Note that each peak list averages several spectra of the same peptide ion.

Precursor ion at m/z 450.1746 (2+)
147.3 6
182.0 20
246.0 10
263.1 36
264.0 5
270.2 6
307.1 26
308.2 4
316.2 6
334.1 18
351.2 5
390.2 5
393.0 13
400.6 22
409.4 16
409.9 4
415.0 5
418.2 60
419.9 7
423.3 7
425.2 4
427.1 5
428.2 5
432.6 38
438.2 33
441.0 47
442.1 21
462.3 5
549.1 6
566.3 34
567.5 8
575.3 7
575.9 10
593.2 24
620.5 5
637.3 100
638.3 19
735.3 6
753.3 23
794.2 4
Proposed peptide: DM(ox)AQMC(cam)K
Probability correct: 99%
Modified residues: oxidation on M2 and carbamidomethylation on C6 | Elemental formula: C33H58N10O13S3 | Calculated monoisotopic mass: 898.3347 Da | Explained intensity: 58% | Cleavages seen: 6 of 6 | Source protein: 4-hydroxy-tetrahydrodipicolinate synthase (dapA, P0A6L2) | Order not shown by the fragments: none
Annotated peaks: b2 (263.1), y2 (307.1), b3-H2O (316.2), b3 (334.1), y6²⁺ (393.0), y3 (438.2), parent-H2O²⁺ (441.0), b4 (462.3), y4 (566.3), b5-H2O (575.3), b5 (593.2), y5 (637.3), y5+i (638.3), b6-H2O (735.3), b6 (753.3)

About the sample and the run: Sample source (organism): Escherichia coli. Frag. method: CID. The fragment scans are low resolution (about ±0.5 m/z).